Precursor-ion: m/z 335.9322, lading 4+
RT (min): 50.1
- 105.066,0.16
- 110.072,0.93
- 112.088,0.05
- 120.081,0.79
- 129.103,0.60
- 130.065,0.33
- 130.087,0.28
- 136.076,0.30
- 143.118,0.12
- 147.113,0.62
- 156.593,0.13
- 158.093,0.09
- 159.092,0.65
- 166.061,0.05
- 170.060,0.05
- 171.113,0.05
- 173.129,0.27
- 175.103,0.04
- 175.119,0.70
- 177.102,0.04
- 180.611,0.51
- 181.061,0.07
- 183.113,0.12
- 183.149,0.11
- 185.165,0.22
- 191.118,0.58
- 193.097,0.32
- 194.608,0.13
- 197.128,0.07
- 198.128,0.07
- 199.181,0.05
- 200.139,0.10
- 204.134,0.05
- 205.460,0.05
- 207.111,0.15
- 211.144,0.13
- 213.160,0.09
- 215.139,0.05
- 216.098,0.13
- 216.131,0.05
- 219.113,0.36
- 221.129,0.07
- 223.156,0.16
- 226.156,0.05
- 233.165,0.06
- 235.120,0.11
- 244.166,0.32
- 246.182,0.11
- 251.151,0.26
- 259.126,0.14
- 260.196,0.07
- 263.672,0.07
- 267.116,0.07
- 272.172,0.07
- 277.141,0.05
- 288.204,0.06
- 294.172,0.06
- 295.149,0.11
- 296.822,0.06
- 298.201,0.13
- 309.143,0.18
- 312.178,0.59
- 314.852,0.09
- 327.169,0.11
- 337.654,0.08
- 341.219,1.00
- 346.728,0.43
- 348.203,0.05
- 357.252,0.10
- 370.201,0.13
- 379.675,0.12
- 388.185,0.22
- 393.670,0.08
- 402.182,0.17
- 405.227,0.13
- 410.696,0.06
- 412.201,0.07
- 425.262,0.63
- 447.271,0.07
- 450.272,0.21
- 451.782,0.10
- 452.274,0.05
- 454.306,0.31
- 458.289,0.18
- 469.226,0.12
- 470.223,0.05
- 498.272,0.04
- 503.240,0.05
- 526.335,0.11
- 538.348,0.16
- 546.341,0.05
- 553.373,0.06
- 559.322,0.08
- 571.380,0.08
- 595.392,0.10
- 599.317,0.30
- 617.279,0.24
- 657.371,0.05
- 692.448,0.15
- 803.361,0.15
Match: HLHDNWILHR
Confidence in the match: confident, 99%
Could also be: -
Modified residues: none
Molecular formula: C61H89N21O14
Monoisotopic mass: 1339.6898 Da
Mass error: +7.4 ppm
Backbone bonds with an ion: 8 of 9
Neutral mass: 1339.700 Da
Order not fixed by the main ion series: H1-L2
What each peak is:
| m/z | ion |
|---|---|
| 110.072 | imm(H) |
| 112.088 | imm(R-NH3) |
| 156.593 | y2^2+ |
| 158.093 | y1-NH3 |
| 159.092 | imm(W) |
| 175.119 | y1 |
| 194.608 | b3^2+ |
| 223.156 | a2 |
| 251.151 | b2 |
| 295.149 | y2-NH3 |
| 309.143 | b5^2+ |
| 312.178 | y2 |
| 370.201 | b3-H2O |
| 393.670 | b6-NH3^2+ |
| 402.182 | b6^2+ |
| 425.262 | y3 |
| 503.240 | b4 |
| 538.348 | y4 |
| 617.279 | b5 |
| 803.361 | b6 |

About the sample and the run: Sample organism: Homo sapiens. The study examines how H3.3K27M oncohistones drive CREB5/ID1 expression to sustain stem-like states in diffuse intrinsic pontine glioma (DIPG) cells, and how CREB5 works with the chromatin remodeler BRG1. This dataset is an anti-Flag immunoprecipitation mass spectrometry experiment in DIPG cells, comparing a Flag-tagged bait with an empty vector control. The sample: material: cells; extract: anti-Flag immunoprecipitation. Digestion enzyme: trypsin. Acquisition: HCD on Q Exactive HF.